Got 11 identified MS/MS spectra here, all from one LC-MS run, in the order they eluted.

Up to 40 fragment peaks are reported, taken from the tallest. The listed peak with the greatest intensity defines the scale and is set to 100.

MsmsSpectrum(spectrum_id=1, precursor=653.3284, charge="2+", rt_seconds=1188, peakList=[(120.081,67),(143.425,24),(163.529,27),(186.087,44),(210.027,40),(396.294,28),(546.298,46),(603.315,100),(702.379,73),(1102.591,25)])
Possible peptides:
- GQM(ox)TAVVGPTGSGK	90%
Backbone bonds with an ion: 4 of 13
Protein's organism: Streptococcus pneumoniae
Fragment ions: b2 = 186.09, y6 = 546.30, y7 = 603.32, y8 = 702.38

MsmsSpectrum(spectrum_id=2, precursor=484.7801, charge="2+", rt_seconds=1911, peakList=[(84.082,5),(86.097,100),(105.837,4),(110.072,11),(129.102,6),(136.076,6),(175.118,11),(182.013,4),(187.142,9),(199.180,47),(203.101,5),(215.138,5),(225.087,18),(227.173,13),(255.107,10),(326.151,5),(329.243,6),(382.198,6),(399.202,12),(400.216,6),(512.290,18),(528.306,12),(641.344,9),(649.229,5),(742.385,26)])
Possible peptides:
- IITEIHSR	99%
Backbone bonds with an ion: 4 of 7
Protein's organism: Streptococcus pneumoniae
Fragment ions: L/I immonium = 86.10, H immonium = 110.07, y1 = 175.12, int IT-CO = 187.14, a2 = 199.18, int IT = 215.14, b2 = 227.17, y4 = 512.29, y5 = 641.34, y6 = 742.39

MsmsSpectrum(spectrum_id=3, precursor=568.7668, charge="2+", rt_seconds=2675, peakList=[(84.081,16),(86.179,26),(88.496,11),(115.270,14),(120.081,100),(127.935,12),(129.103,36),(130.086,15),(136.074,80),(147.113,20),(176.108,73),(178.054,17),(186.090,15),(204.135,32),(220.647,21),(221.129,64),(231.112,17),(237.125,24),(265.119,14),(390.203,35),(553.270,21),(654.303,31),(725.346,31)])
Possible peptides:
- FTYATYGEGK	99%
Backbone bonds with an ion: 6 of 9
Protein's organism: Streptococcus pneumoniae
Fragment ions: K-NH3 immonium = 84.08, F immonium = 120.08, y1-H2O = 129.10, y1-NH3 = 130.09, Y immonium = 136.07, y1 = 147.11, y2 = 204.14, a2 = 221.13, b2-H2O = 231.11, int TY-CO = 237.13, int TY = 265.12, y4 = 390.20, y5 = 553.27, y6 = 654.30, y7 = 725.35

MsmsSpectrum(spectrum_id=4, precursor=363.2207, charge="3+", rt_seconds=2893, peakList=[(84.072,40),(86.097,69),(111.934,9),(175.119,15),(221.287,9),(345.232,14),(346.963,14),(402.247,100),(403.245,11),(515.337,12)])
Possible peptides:
- KTITEIGGLR	90%
Backbone bonds with an ion: 3 of 9
Protein's organism: Streptococcus pneumoniae
Fragment ions: L/I immonium = 86.10, y1 = 175.12, y4 = 402.25, y5 = 515.34

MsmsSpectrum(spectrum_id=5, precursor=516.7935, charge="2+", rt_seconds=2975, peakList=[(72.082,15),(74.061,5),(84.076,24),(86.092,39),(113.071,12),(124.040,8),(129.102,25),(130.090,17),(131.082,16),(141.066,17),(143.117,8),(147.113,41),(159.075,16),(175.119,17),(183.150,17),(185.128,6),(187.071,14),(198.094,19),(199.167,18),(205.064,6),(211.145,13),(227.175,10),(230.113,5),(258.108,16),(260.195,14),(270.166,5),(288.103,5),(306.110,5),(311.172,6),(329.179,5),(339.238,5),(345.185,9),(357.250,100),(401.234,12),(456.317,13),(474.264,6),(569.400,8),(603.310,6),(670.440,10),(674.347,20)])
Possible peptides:
- GTGM(ox)TLVPLK	99%
Backbone bonds with an ion: 7 of 9
Protein's organism: Streptococcus pneumoniae
Fragment ions: V immonium = 72.08, T immonium = 74.06, y1-H2O = 129.10, a2 = 131.08, b2-H2O = 141.07, y1 = 147.11, b2 = 159.08, int PL-CO = 183.15, int GM(ox) = 205.06, int PL = 211.15, y2 = 260.20, int TGM(ox) = 306.11, y3-H2O = 339.24, y3 = 357.25, y4 = 456.32, y5 = 569.40, y6 = 670.44

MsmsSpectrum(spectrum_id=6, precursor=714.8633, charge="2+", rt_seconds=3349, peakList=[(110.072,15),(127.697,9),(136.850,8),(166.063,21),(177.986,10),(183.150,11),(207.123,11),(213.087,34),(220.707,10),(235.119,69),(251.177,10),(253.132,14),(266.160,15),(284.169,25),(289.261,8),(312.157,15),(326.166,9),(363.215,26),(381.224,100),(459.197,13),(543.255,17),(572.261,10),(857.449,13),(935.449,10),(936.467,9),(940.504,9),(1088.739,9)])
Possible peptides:
- IPDVM(ox)YVVDPHK	90%
Backbone bonds with an ion: 4 of 11
Protein's organism: Streptococcus pneumoniae
Fragment ions: H immonium = 110.07, a2 = 183.15, y2-H2O = 266.16, y2 = 284.17, int PDV = 312.16, b3 = 326.17, y3-H2O = 363.22, y3 = 381.22, y7 = 857.45

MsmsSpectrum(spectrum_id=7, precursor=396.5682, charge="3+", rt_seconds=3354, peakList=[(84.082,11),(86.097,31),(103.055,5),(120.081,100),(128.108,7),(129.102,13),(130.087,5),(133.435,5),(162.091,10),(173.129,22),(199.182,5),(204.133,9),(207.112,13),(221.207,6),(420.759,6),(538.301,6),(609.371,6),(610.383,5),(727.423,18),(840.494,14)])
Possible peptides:
- FSLIGRPNVGK	90%
Backbone bonds with an ion: 3 of 10
Protein's organism: Streptococcus pneumoniae
Fragment ions: K-NH3 immonium = 84.08, L/I immonium = 86.10, F immonium = 120.08, y1-H2O = 129.10, y1-NH3 = 130.09, y2 = 204.13, a2 = 207.11, y8 2+ = 420.76, y7 = 727.42, y8 = 840.49

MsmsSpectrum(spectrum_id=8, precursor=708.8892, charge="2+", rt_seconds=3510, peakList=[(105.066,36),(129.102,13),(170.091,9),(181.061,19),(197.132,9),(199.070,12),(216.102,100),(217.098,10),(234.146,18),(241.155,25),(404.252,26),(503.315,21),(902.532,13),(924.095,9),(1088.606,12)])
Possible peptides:
- SQLDAANTIVGISK	90%
Backbone bonds with an ion: 6 of 13
Protein's organism: Streptococcus pneumoniae
Fragment ions: y1-H2O = 129.10, b2-NH3 = 199.07, b2 = 216.10, y2 = 234.15, y4 = 404.25, y5 = 503.32, y9 = 902.53, y11 = 1088.61

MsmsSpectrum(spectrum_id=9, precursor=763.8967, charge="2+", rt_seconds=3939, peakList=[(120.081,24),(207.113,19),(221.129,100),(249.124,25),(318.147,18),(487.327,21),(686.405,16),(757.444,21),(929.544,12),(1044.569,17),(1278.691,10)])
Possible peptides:
- TFSFDTAAAQGAVIK	90%
Backbone bonds with an ion: 4 of 14
Protein's organism: Streptococcus pneumoniae
Fragment ions: F immonium = 120.08, a2 = 221.13, b2 = 249.12, b3-H2O = 318.15, y5 = 487.33, y10 = 929.54, y11 = 1044.57, y13 = 1278.69

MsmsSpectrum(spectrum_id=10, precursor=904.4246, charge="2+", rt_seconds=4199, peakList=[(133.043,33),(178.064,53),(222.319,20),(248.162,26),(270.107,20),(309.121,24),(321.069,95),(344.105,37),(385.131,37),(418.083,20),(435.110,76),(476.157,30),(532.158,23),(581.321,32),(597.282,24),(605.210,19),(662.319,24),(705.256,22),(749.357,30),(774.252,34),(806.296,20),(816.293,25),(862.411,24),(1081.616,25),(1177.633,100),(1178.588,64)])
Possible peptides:
- C(cam)C(cam)NPVPGDDIVGYITK	90%
Backbone bonds with an ion: 6 of 15
Protein's organism: Streptococcus pneumoniae
Fragment ions: a1 = 133.04, y2 = 248.16, int PGD = 270.11, b2 = 321.07, b3-NH3 = 418.08, b3 = 435.11, b4 = 532.16, y5 = 581.32, y11 = 1177.63

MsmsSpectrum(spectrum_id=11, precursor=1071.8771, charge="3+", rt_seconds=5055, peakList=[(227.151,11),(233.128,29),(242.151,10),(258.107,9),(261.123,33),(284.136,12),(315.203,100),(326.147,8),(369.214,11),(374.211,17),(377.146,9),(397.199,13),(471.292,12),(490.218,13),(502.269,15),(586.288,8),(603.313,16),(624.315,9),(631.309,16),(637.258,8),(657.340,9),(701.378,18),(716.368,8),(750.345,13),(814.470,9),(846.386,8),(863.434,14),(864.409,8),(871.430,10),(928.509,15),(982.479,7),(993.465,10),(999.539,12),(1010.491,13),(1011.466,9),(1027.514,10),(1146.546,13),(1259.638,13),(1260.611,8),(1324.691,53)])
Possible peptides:
- ILFNDIM(ox)PEGLPYLQEPNNANLTEGVPAK	90%
Backbone bonds with an ion: 11 of 28
Protein's organism: Streptococcus pneumoniae
Fragment ions: int PY-CO = 233.13, int LQ = 242.15, int QE = 258.11, int PY = 261.12, y3 = 315.20, int PNN = 326.15, int FND = 377.15, y5 = 471.29, int PYLQ = 502.27, b5-NH3 = 586.29, b5 = 603.31, int PYLQE = 631.31, y7 = 701.38, y8 = 814.47, b7 = 863.43, y9 = 928.51, y10 = 999.54, b10 = 1146.55, b11 = 1259.64, y13 = 1324.69

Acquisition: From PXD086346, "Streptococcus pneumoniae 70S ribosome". The origin of the sample is Streptococcus pneumoniae TIGR4. The sample: strain: TIGR4; material: purified 70S ribosome; extract: in-gel trypsin digest, three gel slices. Digestion of the proteins employed trypsin. Run on Q Exactive HF.